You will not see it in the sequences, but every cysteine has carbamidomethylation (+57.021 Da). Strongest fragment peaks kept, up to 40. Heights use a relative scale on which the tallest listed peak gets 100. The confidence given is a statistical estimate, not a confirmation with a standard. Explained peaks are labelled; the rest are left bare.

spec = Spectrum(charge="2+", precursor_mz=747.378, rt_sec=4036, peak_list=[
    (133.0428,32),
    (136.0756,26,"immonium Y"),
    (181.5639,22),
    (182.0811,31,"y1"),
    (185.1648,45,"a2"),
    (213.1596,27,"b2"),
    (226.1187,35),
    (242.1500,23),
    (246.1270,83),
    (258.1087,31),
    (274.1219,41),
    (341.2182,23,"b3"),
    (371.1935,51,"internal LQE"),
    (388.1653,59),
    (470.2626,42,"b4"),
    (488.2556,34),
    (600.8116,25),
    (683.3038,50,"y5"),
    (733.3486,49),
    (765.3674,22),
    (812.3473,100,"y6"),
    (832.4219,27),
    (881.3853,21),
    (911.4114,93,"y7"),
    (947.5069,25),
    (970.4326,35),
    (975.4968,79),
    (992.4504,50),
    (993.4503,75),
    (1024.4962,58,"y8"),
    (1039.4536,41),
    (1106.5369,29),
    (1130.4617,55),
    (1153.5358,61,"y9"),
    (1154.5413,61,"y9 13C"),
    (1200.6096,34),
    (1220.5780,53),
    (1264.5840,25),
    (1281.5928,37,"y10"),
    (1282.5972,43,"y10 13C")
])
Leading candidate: VLQELVETERDY
Estimated confidence: 99%
Modifications: none
Molecular formula: C65H104N16O24
Share of listed intensity explained: 43%
Protein's organism: Homo sapiens
Apparently also in the isolation window: CLNICVGESGDRL [z=2] - b2 274.1219, b3 388.1653, y7 733.3486, y8 832.4219, y9 992.4504

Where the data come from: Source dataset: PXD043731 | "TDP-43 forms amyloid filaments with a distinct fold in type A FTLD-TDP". Source organism: Homo sapiens. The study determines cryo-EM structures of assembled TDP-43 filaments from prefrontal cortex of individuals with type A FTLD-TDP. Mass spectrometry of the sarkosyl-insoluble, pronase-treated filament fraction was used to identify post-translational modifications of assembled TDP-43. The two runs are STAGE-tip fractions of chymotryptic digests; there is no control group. Enzymatic digestion was performed using chymotrypsin. Fragment spectra were generated by HCD and measured on Orbitrap Eclipse.